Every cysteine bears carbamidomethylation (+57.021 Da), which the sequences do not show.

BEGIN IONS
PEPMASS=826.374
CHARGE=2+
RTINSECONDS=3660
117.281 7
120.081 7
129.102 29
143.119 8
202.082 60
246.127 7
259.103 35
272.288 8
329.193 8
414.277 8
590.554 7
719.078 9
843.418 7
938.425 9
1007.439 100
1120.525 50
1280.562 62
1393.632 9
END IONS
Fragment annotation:
mz,ion
202.082,b2
259.103,b3
1007.439,y9
1280.562,y11
1393.632,y12
Putative peptide: SNGLICGGNGVCKCR
Estimated confidence: 0.85
Competing matches: none close
Calculated monoisotopic mass: 1650.7389 Da
Explained intensity: 62%
Protein: Integrin beta-1 (ITGB1, P05556)
Position in protein: 563-577
Measured neutral mass: 1650.733 Da
Order not shown by the fragments: S1-N2, I5-C6, G7-R15

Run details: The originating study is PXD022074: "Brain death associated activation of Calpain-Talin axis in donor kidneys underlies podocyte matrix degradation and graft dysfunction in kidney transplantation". Organism(s): Homo sapiens. Digestion of the proteins employed trypsin. Which instrument? Q Exactive HF.